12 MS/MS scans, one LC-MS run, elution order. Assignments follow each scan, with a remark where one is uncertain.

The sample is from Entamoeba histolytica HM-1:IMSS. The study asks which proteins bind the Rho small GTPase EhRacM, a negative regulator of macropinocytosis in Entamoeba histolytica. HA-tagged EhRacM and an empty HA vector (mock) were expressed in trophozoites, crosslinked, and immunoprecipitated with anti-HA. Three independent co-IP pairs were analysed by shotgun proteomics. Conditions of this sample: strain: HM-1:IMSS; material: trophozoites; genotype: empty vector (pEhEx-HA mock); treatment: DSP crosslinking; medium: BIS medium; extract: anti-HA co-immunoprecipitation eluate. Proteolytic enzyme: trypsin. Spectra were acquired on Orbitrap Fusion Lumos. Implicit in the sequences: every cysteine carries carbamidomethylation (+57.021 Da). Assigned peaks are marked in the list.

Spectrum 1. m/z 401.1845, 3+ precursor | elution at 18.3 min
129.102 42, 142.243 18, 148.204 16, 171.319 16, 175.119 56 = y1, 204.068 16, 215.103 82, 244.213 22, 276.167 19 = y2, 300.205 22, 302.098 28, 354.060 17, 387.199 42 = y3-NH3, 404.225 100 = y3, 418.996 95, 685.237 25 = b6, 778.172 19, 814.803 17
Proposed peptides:
#1 GNHECSLQTR: 0.90
Matched intensity: 37% | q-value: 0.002

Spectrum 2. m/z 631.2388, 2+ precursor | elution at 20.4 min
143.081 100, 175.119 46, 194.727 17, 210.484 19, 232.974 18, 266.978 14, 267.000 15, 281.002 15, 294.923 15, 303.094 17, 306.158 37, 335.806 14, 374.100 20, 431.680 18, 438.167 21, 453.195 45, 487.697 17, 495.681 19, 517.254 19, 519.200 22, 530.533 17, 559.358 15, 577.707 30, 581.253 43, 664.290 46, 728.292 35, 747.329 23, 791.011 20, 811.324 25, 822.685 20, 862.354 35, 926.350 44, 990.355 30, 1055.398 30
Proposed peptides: unknown

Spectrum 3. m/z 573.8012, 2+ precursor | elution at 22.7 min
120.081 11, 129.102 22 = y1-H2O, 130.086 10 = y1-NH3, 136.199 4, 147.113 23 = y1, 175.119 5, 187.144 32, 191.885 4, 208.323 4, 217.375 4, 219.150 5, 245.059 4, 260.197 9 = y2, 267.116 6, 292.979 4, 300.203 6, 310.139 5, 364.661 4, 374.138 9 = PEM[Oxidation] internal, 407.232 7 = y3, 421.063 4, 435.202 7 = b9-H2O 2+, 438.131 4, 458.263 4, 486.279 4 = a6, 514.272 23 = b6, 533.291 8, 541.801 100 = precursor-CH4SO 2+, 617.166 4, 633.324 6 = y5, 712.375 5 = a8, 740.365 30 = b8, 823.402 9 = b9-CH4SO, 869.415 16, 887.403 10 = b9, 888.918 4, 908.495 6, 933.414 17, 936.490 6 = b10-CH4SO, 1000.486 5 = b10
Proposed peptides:
#1 RGGAATPEM[Oxidation]LK: 0.85
Matched intensity: 63% | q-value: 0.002

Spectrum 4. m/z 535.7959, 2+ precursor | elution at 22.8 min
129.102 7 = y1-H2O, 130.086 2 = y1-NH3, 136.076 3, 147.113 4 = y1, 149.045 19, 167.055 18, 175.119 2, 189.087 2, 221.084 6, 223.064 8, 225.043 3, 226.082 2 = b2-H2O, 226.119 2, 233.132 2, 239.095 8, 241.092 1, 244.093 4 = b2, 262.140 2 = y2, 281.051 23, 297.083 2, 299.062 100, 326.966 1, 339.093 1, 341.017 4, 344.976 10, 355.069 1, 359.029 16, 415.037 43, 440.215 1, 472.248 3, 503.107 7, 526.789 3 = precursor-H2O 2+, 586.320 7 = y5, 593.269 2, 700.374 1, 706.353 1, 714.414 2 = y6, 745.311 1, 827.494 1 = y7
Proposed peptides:
#1 ENIKPQVDK: 0.90
Matched intensity: 10% | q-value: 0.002

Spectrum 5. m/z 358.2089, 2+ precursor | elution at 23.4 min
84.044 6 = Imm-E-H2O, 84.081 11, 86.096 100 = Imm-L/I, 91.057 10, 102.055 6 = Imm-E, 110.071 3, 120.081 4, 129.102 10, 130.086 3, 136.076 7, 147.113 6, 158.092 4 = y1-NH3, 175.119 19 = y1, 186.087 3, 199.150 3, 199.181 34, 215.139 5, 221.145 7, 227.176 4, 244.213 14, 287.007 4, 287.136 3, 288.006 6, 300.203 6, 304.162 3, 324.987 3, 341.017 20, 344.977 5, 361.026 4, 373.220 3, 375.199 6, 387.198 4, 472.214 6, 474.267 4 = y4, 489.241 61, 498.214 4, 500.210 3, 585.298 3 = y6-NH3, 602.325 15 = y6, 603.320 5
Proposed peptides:
#1 IGAEVAR: 0.45

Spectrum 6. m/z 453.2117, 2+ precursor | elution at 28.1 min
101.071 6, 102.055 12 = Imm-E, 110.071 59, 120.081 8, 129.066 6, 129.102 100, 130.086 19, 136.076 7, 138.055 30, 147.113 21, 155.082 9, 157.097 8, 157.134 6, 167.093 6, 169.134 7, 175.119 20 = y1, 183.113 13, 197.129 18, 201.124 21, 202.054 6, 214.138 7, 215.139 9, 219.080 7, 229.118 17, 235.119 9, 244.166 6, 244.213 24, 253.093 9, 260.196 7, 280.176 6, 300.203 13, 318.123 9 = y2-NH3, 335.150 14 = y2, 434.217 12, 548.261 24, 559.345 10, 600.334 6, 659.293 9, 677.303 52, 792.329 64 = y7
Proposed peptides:
#1 IGEAAECR: 0.60

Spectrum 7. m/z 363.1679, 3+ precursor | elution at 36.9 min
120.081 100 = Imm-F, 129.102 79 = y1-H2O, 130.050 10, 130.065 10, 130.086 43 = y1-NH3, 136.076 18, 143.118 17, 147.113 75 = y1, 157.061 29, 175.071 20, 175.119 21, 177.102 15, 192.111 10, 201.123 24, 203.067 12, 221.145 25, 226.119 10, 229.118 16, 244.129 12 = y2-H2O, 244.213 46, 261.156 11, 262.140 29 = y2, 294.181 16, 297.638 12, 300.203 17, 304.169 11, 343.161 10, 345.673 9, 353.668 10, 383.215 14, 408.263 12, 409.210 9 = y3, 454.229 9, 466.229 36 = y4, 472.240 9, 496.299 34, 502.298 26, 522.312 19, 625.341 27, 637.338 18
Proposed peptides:
#1 CKEGFGFDK: 0.90
Matched intensity: 41% | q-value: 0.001

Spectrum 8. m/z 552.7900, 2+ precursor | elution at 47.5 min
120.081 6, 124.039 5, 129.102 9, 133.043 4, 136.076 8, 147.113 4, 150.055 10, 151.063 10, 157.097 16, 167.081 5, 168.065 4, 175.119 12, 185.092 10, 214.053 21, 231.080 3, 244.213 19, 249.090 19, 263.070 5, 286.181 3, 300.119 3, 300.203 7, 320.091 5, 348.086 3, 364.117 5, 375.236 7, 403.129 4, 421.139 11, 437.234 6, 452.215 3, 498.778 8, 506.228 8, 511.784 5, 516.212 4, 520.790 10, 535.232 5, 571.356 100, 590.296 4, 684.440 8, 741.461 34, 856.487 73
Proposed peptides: unknown

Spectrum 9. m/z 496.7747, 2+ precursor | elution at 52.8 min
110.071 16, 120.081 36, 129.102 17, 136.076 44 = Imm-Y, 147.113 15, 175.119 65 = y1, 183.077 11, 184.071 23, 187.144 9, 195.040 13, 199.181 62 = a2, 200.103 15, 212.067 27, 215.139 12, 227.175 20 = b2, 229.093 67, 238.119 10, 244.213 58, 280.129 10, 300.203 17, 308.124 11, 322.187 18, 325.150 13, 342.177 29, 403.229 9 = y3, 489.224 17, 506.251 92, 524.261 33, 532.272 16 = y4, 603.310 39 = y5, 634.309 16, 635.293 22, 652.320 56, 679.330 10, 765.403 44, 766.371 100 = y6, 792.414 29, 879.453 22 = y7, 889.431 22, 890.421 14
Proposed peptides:
#1 LLYAEIDR: 0.98
Matched intensity: 33% | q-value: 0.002

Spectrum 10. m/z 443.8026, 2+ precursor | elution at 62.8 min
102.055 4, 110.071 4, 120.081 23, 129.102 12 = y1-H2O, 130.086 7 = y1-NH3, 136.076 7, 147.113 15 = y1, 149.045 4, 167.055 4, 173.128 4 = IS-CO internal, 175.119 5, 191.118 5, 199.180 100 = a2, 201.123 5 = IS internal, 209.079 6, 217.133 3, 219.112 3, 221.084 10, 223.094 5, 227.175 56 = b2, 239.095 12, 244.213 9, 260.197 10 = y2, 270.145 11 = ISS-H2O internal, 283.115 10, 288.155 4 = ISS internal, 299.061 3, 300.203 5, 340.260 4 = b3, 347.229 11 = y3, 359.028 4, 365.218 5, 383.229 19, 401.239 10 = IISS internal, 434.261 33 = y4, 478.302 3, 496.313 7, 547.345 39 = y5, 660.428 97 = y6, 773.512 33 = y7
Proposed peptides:
#1 ILIISSIK: 0.99
Matched intensity: 74% | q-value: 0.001

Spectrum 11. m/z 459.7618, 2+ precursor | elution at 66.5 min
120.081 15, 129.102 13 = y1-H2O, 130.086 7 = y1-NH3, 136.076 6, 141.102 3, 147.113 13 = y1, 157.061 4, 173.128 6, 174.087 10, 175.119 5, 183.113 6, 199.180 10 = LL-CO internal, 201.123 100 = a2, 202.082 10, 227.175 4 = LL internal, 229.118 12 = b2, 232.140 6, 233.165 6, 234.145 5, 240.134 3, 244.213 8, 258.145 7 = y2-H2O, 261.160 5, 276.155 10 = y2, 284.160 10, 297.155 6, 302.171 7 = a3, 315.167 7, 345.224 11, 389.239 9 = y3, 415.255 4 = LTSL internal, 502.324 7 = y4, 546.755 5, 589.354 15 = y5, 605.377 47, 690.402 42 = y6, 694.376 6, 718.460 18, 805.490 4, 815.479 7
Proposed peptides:
#1 DLTSLLEK: 0.99
Matched intensity: 54% | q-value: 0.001

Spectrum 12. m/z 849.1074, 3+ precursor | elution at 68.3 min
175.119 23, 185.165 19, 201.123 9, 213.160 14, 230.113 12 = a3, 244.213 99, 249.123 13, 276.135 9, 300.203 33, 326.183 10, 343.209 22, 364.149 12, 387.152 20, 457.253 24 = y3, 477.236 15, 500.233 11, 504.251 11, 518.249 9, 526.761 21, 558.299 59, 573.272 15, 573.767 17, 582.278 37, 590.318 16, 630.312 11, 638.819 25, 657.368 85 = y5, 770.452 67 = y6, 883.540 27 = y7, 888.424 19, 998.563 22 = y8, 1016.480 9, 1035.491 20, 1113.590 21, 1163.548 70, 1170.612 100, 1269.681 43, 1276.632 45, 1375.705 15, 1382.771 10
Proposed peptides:
#1 AADQNM[Oxidation]PQAVHGVVLDIIISYFK: 0.60